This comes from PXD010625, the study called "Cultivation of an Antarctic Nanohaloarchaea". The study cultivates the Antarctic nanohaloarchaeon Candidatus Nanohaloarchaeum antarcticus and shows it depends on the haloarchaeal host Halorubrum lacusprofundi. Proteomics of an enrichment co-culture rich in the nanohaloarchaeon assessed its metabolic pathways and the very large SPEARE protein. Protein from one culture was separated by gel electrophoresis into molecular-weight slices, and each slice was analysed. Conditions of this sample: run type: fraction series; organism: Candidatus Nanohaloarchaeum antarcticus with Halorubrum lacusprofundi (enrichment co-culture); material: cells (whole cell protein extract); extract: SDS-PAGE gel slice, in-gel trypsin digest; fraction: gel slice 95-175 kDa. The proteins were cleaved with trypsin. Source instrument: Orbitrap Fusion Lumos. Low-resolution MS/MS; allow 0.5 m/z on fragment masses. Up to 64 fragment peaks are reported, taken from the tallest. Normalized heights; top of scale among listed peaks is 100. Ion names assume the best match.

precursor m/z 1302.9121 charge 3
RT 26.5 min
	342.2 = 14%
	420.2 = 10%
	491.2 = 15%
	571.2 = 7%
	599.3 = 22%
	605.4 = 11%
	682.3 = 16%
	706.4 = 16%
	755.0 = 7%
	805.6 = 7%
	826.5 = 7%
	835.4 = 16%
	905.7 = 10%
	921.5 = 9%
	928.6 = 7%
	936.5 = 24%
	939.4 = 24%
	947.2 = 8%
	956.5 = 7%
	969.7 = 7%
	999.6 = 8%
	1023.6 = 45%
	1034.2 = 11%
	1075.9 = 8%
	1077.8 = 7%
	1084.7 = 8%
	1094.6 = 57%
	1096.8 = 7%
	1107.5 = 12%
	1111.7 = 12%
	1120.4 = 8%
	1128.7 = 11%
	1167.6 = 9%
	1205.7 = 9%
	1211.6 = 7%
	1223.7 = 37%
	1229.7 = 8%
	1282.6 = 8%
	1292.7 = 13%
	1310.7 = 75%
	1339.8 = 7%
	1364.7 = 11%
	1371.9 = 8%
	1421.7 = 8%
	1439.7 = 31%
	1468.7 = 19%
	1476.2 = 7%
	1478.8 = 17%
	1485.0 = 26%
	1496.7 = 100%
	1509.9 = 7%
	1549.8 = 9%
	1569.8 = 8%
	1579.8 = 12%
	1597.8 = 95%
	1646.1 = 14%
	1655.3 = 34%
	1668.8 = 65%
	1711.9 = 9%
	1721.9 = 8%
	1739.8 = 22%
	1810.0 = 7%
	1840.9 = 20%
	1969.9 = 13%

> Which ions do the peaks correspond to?
| m/z | ion |
|---|---|
| 420.2 | y4 |
| 491.2 | y5 |
| 605.4 | y6 |
| 706.4 | y7 |
| 835.4 | y8 |
| 936.5 | y9 |
| 1023.6 | y10 |
| 1094.6 | y11 |
| 1223.7 | y12 |
| 1310.7 | y13 |
| 1439.7 | y14 |
| 1496.7 | y15 |
| 1597.8 | y16 |
| 1668.8 | y17 |
| 1739.8 | y18 |
| 1840.9 | y19 |
| 1969.9 | y20 |
| 1485.0 | y31 2+ |
| 599.3 | b6 |
| 939.4 | b9 |
| 1364.7 | b13 |
| 1421.7 | b14 |
| 1478.8 | b15 |
| 1549.8 | b16 |
| 969.7 | b20 2+ |
| 1034.2 | b21 2+ |
| 1084.7 | b22 2+ |
| 1205.7 | y12-H2O |
| 1292.7 | y13-H2O |
| 1579.8 | y16-H2O |
| 1721.9 | y18-H2O |
| 571.2 | a6 |

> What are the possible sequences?
AGEPDEPNEPSKIGGATDTAETAATGESEASTETNASTGR 0.99

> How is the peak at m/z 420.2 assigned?
m/z 420.2, ion y4, the last 4 residues (STGR), charge 1+.

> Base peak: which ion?
m/z 1496.7 is identified as y15, representing the last 15 residues (GESEASTETNASTGR), charge 1+.

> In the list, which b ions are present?
b6, b9, b13, b14, b15, b16, b20, b21 and b22.

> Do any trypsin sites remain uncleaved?
missed=1; after K12.